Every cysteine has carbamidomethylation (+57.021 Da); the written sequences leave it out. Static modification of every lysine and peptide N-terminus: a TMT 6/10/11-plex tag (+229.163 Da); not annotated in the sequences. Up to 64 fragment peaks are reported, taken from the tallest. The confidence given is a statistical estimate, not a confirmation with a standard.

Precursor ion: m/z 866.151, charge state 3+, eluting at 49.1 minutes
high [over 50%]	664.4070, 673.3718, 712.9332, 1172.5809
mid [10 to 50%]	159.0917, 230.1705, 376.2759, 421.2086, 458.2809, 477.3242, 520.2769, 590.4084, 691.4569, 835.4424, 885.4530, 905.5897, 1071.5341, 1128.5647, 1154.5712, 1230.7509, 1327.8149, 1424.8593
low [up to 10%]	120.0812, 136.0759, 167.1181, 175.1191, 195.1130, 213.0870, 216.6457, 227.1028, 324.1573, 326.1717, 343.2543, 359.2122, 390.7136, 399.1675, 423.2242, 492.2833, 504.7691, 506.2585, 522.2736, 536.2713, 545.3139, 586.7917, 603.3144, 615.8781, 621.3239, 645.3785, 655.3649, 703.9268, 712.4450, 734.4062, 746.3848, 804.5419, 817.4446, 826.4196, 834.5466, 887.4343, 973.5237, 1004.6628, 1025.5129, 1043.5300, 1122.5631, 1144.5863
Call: EVSQPDWTPPPEVTLTLTK
Certainty: high, 99%
Close rivals: none
Theoretical neutral mass: 2595.4202 Da | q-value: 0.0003 | Source protein: Protein disulfide-isomerase A4 (Pdia4, P38659) | Organism: Rattus norvegicus | Precursor neutral mass: 2595.431 Da | Order not shown by the fragments: P5-D6, P11-E12
Assigned peaks:
- immonium W, 159.0917
- PP-CO internal, 167.1181
- PP internal, 195.1130
- PD internal, 213.0870
- PE internal, 227.1028
- intact tag, 230.1705
- PPE internal, 324.1573
- PEV internal, 326.1717
- b(1)+, 359.2122
- y(1)+, 376.2759
- PDW internal, 399.1675
- PPPE internal, 421.2086
- PPEV internal, 423.2242
- b(2)+, 458.2809
- y(2)+, 477.3242
- PPPEV internal, 520.2769
- b(3)+, 545.3139
- y(3)+, 590.4084
- y(9)++, 615.8781
- PPPEVT internal, 621.3239
- a(4)+, 645.3785
- b(4)-H2O+, 655.3649
- y(10)++, 664.4070
- b(4)+, 673.3718
- y(4)+, 691.4569
- y(11)-H2O++, 703.9268
- y(11)++, 712.9332
- y(5)+, 804.5419
- b(6)+, 885.4530
- y(6)+, 905.5897
- y(7)+, 1004.6628
- b(7)+, 1071.5341
- a(8)+, 1144.5863
- b(8)-H2O+, 1154.5712
- b(8)+, 1172.5809
- y(9)+, 1230.7509
- y(10)+, 1327.8149
- y(11)+, 1424.8593

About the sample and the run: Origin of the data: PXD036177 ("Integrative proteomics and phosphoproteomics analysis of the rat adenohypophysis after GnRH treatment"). Organism: Rattus norvegicus. The sample: material: adenohypophysis; multiplexed conditions: negative control and GnRH (gonadorelin) treated. Proteins were subjected to digestion with trypsin. Instrument and fragmentation method: Q Exactive HF, HCD.